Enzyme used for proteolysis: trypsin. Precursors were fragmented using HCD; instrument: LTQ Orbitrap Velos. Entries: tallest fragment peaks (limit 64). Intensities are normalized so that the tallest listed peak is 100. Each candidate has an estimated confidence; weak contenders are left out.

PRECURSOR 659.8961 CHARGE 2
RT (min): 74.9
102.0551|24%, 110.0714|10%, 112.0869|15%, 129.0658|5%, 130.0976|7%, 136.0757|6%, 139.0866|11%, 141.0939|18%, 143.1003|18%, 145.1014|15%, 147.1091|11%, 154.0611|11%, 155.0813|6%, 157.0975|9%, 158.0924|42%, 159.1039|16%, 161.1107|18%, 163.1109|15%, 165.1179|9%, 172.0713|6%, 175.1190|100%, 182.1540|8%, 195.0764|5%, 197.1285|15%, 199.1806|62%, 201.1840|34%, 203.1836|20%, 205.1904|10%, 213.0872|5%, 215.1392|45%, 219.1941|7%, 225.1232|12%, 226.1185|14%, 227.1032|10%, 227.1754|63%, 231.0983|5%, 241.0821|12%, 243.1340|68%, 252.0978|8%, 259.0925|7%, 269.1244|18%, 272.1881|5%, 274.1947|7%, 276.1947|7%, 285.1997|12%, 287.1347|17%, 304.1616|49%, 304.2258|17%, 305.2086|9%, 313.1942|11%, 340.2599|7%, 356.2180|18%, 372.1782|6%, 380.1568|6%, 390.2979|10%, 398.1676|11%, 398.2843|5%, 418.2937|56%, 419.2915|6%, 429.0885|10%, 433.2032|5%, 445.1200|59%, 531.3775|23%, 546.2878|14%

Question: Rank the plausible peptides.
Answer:
- (+304.21)-LLLELEER (prob. 99%)

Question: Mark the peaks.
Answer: Imm-E 102.06, Imm-R-NH3 112.09, y1-NH3 158.09, y1 175.12, y2-NH3 287.13, y2 304.16, whole tag 305.21, internal-LLE 356.22, internal-ELE 372.18, a1 390.30, b1 418.29, b1 13C 419.29, y3 433.20, b2 531.38, y4 546.29

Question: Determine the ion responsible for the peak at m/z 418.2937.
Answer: m/z 418.2937 is labelled b1, which refers to the first residue (L), charge 1+.

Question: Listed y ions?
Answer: y1, y2, y3 and y4.

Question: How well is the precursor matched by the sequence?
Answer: The calculated m/z equals 659.8978; accordingly, the error equals -2.6 ppm.

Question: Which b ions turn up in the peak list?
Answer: b1 and b2.